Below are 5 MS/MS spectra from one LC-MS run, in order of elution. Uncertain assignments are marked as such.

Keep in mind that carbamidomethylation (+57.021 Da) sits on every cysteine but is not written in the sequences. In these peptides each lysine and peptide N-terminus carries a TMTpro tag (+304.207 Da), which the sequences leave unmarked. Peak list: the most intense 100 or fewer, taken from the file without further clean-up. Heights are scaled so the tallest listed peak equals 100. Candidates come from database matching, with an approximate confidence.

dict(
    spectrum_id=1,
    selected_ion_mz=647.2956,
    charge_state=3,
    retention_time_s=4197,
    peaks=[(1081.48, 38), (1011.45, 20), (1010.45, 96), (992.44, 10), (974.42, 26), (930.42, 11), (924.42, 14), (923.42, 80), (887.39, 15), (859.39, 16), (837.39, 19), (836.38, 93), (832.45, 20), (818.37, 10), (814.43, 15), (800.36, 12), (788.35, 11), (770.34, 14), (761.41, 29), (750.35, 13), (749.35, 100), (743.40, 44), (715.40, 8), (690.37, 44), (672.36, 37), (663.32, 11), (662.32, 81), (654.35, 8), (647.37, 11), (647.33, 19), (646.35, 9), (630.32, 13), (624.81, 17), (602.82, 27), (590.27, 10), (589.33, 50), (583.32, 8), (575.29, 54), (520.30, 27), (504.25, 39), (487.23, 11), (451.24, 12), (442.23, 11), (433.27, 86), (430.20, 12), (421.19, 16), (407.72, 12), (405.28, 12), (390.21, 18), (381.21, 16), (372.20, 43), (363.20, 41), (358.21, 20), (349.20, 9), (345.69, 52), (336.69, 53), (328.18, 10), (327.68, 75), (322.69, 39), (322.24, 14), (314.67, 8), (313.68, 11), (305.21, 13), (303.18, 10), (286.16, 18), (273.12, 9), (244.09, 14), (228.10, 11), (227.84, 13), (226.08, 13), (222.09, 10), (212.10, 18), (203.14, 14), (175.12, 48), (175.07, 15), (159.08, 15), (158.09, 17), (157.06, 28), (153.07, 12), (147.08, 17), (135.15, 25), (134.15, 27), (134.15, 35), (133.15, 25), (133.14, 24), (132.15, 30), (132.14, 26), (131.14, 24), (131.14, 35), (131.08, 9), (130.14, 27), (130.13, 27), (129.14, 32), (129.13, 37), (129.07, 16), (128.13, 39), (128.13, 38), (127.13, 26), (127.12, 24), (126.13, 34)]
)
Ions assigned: y1 +R at 175.12 | y3 +GA at 303.18 | y4 +S at 390.21 | y5 +N at 504.25 | y6 +A at 575.29 | y7 +S at 662.32 | y8 +S at 749.35 | y9 +S at 836.38 | y10 +S at 923.42 | y11 +S at 1010.45 | y12 +A at 1081.48 | b1 +Q at 433.27 | b2 +S at 520.30 | b4 +S(ph)T at 788.35 | b5 +A at 859.39 | b6 +A at 930.42 | y1-NH3 at 158.09 | y5-NH3 at 487.23 | y9-H2O at 818.37 | y11-H2O at 992.44 | b3-H3PO4 at 589.33 | b4-H3PO4 at 690.37 | b4-H2O at 770.34 | b5-H3PO4 at 761.41 | b6-H3PO4 at 832.45 | a1 at 405.28 | int. GA at 129.07 | int. AS-CO at 131.08 | int. SS-CO at 147.08 | int. SS-H2O at 157.06 | int. AS at 159.08 | int. SS at 175.07 | int. SAN at 273.12 | whole tag at 305.21 | tag reporter at 126.13 | tag reporter at 127.12 | tag reporter at 127.13 | tag reporter at 128.13 | tag reporter at 128.13 | tag reporter at 129.13 | tag reporter at 129.14 | tag reporter at 130.13 | tag reporter at 130.14 | tag reporter at 131.14 | tag reporter at 131.14 | tag reporter at 132.14 | tag reporter at 132.15 | tag reporter at 133.14 | tag reporter at 133.15 | tag reporter at 134.15 | tag reporter at 134.15 | tag reporter at 135.15 | y7 isotope at 663.32 | y8 isotope at 750.35 | y9 isotope at 837.39 | y10 isotope at 924.42 | y11 isotope at 1011.45
Candidate: QSS(ph)TAASSSSSANSGAR
Assignment confidence: 85%
Other contenders: QS(ph)STAASSSSSANSGAR (prob. 10%)
PTMs: phosphorylation on S3
Share of listed intensity explained: 67%
Neutral mass: 1938.865 Da

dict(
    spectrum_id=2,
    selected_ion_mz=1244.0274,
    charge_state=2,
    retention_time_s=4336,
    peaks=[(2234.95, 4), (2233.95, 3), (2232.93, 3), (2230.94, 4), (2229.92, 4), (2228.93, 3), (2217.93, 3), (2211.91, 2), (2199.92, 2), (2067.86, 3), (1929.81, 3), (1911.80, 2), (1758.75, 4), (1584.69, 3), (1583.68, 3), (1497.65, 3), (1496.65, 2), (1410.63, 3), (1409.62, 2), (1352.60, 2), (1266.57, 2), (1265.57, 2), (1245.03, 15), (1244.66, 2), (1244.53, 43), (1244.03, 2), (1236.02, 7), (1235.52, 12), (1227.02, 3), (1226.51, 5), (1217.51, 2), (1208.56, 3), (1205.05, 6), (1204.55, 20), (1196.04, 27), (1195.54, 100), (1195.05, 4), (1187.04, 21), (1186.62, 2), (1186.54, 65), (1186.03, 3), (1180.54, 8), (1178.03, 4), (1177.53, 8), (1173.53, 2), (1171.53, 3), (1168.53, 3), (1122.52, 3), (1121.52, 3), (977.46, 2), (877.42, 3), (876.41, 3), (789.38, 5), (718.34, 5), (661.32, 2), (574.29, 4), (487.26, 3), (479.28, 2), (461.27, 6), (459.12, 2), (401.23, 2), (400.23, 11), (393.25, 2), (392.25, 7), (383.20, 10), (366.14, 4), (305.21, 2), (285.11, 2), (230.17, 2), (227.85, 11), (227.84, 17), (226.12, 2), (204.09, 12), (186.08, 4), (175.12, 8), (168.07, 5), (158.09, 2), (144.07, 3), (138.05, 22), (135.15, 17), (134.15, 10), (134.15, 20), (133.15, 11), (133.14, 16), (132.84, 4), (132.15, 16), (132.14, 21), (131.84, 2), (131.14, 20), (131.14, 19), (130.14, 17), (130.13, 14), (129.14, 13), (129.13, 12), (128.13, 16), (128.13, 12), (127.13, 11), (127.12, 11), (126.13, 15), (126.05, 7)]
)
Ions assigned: y1 +R at 175.12 | y4 +PGA at 400.23 | y5 +S at 487.26 | y6 +S at 574.29 | y7 +S at 661.32 | y8 +G at 718.34 | y9 +A at 789.38 | y10 +S at 876.41 | y11 +T at 977.46 | y13 +GS at 1121.52 | y15 +GS at 1265.57 | y16 +S at 1352.60 | y17 +G at 1409.62 | y18 +S at 1496.65 | y19 +S at 1583.68 | b1 +S at 392.25 | b2 +S at 479.28 | y1-NH3 at 158.09 | y4-NH3 at 383.20 | b2-H2O at 461.27 | prec-H3PO4++ at 1195.05 | prec-NH3++ at 1235.52 | prec++ at 1244.03 | int. PGA at 226.12 | whole tag at 305.21 | tag reporter at 126.13 | tag reporter at 127.12 | tag reporter at 127.13 | tag reporter at 128.13 | tag reporter at 128.13 | tag reporter at 129.13 | tag reporter at 129.14 | tag reporter at 130.13 | tag reporter at 130.14 | tag reporter at 131.14 | tag reporter at 131.14 | tag reporter at 132.14 | tag reporter at 132.15 | tag reporter at 133.14 | tag reporter at 133.15 | tag reporter at 134.15 | tag reporter at 134.15 | tag reporter at 135.15 | b1 isotope at 393.25 | y4 isotope at 401.23 | y10 isotope at 877.42 | y13 isotope at 1122.52 | prec-NH3++ isotope at 1236.02 | y15 isotope at 1266.57 | y17 isotope at 1410.63 | y18 isotope at 1497.65 | y19 isotope at 1584.69
Candidate: SSGNS(ph)SSSGSGSGSTSAGSSSPGAR
Assignment confidence: 55%
Other contenders: SSGNSS(ph)SSGSGSGSTSAGSSSPGAR (prob. 35%); SS(ph)GNSSSSGSGSGSTSAGSSSPGAR (prob. 5%)
Neutral mass: 2486.040 Da

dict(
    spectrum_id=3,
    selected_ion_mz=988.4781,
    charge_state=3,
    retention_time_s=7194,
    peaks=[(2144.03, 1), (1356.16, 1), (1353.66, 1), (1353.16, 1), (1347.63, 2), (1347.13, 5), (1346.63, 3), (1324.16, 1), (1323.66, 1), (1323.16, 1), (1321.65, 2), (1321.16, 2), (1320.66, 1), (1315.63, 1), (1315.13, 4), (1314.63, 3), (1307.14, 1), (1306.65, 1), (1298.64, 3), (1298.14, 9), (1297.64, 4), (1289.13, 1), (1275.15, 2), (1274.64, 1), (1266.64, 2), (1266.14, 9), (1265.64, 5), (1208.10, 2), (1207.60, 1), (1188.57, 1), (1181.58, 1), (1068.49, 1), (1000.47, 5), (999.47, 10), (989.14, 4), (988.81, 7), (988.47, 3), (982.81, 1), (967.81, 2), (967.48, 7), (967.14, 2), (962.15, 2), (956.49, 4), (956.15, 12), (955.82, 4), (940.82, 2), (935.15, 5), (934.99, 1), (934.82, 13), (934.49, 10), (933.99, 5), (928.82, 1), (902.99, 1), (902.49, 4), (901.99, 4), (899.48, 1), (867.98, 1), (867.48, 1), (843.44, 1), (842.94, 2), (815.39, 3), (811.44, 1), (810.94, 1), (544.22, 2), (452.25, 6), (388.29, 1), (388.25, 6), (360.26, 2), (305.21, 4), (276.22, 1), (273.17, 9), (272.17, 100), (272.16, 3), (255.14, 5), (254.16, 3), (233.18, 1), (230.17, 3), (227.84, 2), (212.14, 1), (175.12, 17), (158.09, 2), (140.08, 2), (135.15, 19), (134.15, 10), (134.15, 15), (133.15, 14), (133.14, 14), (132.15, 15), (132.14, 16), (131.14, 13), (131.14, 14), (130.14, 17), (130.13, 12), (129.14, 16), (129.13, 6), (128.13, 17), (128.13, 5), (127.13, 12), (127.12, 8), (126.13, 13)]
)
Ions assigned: y1 +R at 175.12 | y2 +P at 272.17 | y7 at 815.39 | y9 +PS at 999.47 | b1 +M(ox) at 452.25 | b9++ at 842.94 | b10++ +L at 899.48 | b18++ at 1346.63 | y1-NH3 at 158.09 | y2-H2O at 254.16 | y2-NH3 at 255.14 | y10-H3PO4 at 1068.49 | y11-H3PO4 at 1181.58 | y19-H3PO4++ at 1207.60 | b8-CH4SO at 1188.57 | b11-H3PO4++ at 933.99 | b18-H3PO4++ at 1297.64 | prec-H3PO4+++ at 955.82 | prec-CH4SO+++ at 967.14 | prec+++ at 988.47 | int. PTTED at 544.22 | whole tag at 305.21 | tag reporter at 126.13 | tag reporter at 127.12 | tag reporter at 127.13 | tag reporter at 128.13 | tag reporter at 128.13 | tag reporter at 129.13 | tag reporter at 129.14 | tag reporter at 130.13 | tag reporter at 130.14 | tag reporter at 131.14 | tag reporter at 131.14 | tag reporter at 132.14 | tag reporter at 132.15 | tag reporter at 133.14 | tag reporter at 133.15 | tag reporter at 134.15 | tag reporter at 134.15 | tag reporter at 135.15 | y2 isotope at 273.17 | b9++ isotope at 843.44 | b11-H3PO4++ isotope at 934.49 | b11-H3PO4++ 2nd isotope at 934.99 | prec-H3PO4+++ isotope at 956.15 | prec-H3PO4+++ 2nd isotope at 956.49 | prec+++ isotope at 988.81 | prec+++ 2nd isotope at 989.14 | y9 isotope at 1000.47 | y19-H3PO4++ isotope at 1208.10 | b18-H3PO4++ isotope at 1298.14 | b18-H3PO4++ 2nd isotope at 1298.64 | b18++ isotope at 1347.13 | b18++ 2nd isotope at 1347.63
Candidate: M(ox)PTQSEEEKLS(ph)PSPTTEDPR
Assignment confidence: 90%
Other contenders: -
PTMs: oxidation on M1 and phosphorylation on S11
Share of listed intensity explained: 82%
Neutral mass: 2962.412 Da

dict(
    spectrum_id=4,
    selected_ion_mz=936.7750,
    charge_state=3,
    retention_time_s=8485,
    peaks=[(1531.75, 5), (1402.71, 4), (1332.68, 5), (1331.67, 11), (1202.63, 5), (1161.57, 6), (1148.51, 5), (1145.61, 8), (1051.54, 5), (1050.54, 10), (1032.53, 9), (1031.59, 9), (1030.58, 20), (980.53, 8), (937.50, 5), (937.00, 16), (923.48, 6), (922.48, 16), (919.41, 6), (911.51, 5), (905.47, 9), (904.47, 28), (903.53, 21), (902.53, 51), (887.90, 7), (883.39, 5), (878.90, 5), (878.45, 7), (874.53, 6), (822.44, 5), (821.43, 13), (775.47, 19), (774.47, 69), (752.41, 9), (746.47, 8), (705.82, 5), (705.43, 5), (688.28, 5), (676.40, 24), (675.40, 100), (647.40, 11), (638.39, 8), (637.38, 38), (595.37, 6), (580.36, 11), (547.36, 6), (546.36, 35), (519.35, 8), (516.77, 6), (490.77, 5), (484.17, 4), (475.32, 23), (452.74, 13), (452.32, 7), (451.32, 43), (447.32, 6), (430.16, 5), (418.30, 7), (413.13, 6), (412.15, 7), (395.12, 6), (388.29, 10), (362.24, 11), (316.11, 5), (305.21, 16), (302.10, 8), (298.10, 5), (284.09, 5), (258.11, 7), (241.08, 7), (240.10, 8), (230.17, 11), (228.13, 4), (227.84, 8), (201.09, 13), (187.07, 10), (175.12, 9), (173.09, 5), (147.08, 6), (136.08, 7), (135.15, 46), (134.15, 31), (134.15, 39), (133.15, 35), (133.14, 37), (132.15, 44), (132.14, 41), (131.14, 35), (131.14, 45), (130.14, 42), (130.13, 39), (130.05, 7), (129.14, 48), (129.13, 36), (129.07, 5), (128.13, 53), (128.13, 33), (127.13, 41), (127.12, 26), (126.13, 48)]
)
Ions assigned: y1 +K at 451.32 | y2 +E at 580.36 | y3 +G at 637.38 | y4 +D at 752.41 | y5 +S(ph) at 919.41 | y8 +GAT at 1148.51 | b1 +G at 362.24 | b2 +L at 475.32 | b3 +A at 546.36 | b4 +E at 675.40 | b5 +V at 774.47 | b6 +Q at 902.53 | b7 +Q at 1030.58 | b8 +D at 1145.61 | b9 +G at 1202.63 | b10 +E at 1331.67 | b11 +A at 1402.71 | b12 +E at 1531.75 | y5-H3PO4 at 821.43 | y6-H3PO4 at 922.48 | y8-H3PO4 at 1050.54 | a2 at 447.32 | a4 at 647.40 | a5 at 746.47 | a6 at 874.53 | int. GA at 129.07 | int. AT at 173.09 | int. GE at 187.07 | int. AE at 201.09 | int. VQ at 228.13 | int. GEA-H2O at 240.10 | int. GEA at 258.11 | int. DGE-H2O at 284.09 | int. EEG-H2O at 298.10 | int. DGE at 302.10 | int. EEG at 316.11 | int. QDGE at 430.16 | whole tag at 305.21 | tag reporter at 126.13 | tag reporter at 127.12 | tag reporter at 127.13 | tag reporter at 128.13 | tag reporter at 128.13 | tag reporter at 129.13 | tag reporter at 129.14 | tag reporter at 130.13 | tag reporter at 130.14 | tag reporter at 131.14 | tag reporter at 131.14 | tag reporter at 132.14 | tag reporter at 132.15 | tag reporter at 133.14 | tag reporter at 133.15 | tag reporter at 134.15 | tag reporter at 134.15 | tag reporter at 135.15 | y1 isotope at 452.32 | b3 isotope at 547.36 | y3 isotope at 638.39 | b4 isotope at 676.40 | b5 isotope at 775.47 | y5-H3PO4 isotope at 822.44 | b6 isotope at 903.53 | y6-H3PO4 isotope at 923.48 | b7 isotope at 1031.59 | y8-H3PO4 isotope at 1051.54 | b10 isotope at 1332.68
Candidate: GLAEVQQDGEAEEGATS(ph)DGEK
Assignment confidence: 99%
Other contenders: -
PTMs: phosphorylation on S17
Share of listed intensity explained: 85%
Neutral mass: 2807.303 Da

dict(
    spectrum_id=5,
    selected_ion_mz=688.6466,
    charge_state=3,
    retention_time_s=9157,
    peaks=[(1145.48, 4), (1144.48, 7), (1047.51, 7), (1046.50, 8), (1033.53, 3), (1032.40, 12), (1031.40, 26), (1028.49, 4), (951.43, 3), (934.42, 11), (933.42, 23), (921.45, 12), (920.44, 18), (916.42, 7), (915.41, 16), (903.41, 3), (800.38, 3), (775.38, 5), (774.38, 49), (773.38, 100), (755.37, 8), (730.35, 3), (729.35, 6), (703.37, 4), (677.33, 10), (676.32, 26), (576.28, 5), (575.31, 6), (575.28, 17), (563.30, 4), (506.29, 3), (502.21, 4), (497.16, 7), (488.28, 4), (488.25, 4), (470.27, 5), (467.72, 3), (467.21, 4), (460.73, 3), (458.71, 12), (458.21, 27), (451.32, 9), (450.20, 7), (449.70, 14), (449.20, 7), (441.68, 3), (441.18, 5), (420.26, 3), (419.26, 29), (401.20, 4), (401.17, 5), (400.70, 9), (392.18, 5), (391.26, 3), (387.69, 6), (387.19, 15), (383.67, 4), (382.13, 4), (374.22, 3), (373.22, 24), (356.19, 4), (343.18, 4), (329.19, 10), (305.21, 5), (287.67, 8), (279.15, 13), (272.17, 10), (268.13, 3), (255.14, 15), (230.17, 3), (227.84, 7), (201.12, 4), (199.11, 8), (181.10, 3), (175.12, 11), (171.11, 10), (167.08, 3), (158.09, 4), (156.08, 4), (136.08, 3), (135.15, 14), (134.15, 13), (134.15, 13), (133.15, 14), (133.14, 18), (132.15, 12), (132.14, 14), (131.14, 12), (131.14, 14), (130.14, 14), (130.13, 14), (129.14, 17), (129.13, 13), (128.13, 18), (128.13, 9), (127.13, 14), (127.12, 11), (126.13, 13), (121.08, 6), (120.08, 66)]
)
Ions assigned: y1 +R at 175.12 | y2 +P at 272.17 | y3 +T at 373.22 | y4 +D at 488.25 | y5 +S at 575.28 | y6 +T at 676.32 | y7 +P at 773.38 | y7++ at 387.19 | y8 +F at 920.44 | y8++ at 460.73 | y9 +L at 1033.53 | b1 +N at 419.26 | b2 +S at 506.29 | b6 at 1031.40 | b7 +L at 1144.48 | y1-NH3 at 158.09 | y2-NH3 at 255.14 | y3-NH3 at 356.19 | y7-H2O at 755.37 | b2-H2O at 488.28 | b3-H3PO4 at 575.31 | b4-H3PO4 at 703.37 | b6-H3PO4 at 933.42 | b7-H3PO4 at 1046.50 | a1 at 391.26 | int. PT-CO at 171.11 | int. PT-H2O at 181.10 | int. PT at 199.11 | int. PTSD at 401.17 | int. PTSDT at 502.21 | Imm-F at 120.08 | whole tag at 305.21 | tag reporter at 126.13 | tag reporter at 127.12 | tag reporter at 127.13 | tag reporter at 128.13 | tag reporter at 128.13 | tag reporter at 129.13 | tag reporter at 129.14 | tag reporter at 130.13 | tag reporter at 130.14 | tag reporter at 131.14 | tag reporter at 131.14 | tag reporter at 132.14 | tag reporter at 132.15 | tag reporter at 133.14 | tag reporter at 133.15 | tag reporter at 134.15 | tag reporter at 134.15 | tag reporter at 135.15 | Imm-F isotope at 121.08 | y3 isotope at 374.22 | y7++ isotope at 387.69 | b1 isotope at 420.26 | y5 isotope at 576.28 | y6 isotope at 677.33 | y7 isotope at 774.38 | y7 2nd isotope at 775.38 | y8 isotope at 921.45 | b6-H3PO4 isotope at 934.42 | b6 isotope at 1032.40 | b7-H3PO4 isotope at 1047.51 | b7 isotope at 1145.48
Candidate: NSS(ph)QDDLFPTSDTPR
Assignment confidence: 95%
Other contenders: NS(ph)SQDDLFPTSDTPR (prob. 5%)
PTMs: phosphorylation on S3
Share of listed intensity explained: 78%
Neutral mass: 2062.918 Da

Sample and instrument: Organism(s): Homo sapiens. The study identifies TBK1 phosphorylation targets linked to ALS/FTD by comparing isogenic induced pluripotent stem cell lines with different TBK1 genotypes, both as proliferating stem cells and as induced excitatory neurons. Samples were multiplexed with TMTpro 18-plex labels and analysed by phosphoproteomics normalised to protein abundance. Sample details: method: TMTpro 18-plex, Orbitrap HCD MS2. The sample was digested using trypsin. Fragmentation used: HCD.